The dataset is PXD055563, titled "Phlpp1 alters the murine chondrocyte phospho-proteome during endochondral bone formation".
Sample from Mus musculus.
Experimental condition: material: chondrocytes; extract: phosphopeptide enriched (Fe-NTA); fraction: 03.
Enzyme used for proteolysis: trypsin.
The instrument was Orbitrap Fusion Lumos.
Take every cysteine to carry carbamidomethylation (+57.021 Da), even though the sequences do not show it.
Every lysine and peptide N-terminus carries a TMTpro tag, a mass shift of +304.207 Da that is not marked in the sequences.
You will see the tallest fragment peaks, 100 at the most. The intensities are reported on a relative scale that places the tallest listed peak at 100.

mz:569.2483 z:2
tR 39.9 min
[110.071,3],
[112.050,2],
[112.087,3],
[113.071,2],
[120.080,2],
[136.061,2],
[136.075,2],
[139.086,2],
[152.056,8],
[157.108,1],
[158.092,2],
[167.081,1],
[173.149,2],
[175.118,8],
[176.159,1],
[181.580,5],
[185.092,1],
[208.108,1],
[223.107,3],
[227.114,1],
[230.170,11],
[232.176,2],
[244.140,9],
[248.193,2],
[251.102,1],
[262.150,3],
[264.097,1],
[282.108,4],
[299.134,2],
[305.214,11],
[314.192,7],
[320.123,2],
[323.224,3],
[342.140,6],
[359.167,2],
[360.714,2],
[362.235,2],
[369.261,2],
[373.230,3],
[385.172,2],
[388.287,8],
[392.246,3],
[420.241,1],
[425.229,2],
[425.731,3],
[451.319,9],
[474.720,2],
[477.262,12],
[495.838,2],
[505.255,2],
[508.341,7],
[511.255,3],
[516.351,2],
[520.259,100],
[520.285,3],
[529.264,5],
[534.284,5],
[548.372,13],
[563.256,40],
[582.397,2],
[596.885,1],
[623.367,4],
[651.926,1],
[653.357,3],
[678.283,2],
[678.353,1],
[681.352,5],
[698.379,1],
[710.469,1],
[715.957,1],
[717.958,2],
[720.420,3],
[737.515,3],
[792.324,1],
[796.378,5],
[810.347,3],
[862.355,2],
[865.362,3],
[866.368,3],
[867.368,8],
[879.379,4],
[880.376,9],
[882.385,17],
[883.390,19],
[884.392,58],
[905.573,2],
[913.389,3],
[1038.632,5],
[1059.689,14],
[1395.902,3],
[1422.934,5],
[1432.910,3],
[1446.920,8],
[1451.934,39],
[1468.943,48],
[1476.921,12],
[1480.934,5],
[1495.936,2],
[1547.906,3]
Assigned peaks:
| m/z | ion |
|---|---|
| 175.12 | y1 |
| 362.24 | b1 |
| 477.26 | b2 |
| 534.28 | b3 |
| 681.35 | b4 |
| 796.38 | b5 |
| 157.11 | y1-H2O |
| 158.09 | y1-NH3 |
| 244.14 | y2-H3PO4 |
| 359.17 | y3-H3PO4 |
| 563.26 | y5-H3PO4 |
| 678.28 | y6-H3PO4 |
| 653.36 | a4 |
| 520.26 | p-H3PO4++ |
| 320.12 | int(DGF) |
| 112.09 | immonium R-NH3 |
| 120.08 | immonium F |
| 305.21 | intact tag |
Putative peptide: GDGFDS[Phospho]R, 99%
Elemental formula: C38[13C]7H70N11[15N]2O19P | Intensity explained: 32% | Bond coverage: 6 of 6 | Precursor neutral mass: 1136.482 Da | Residues the ladder does not order: none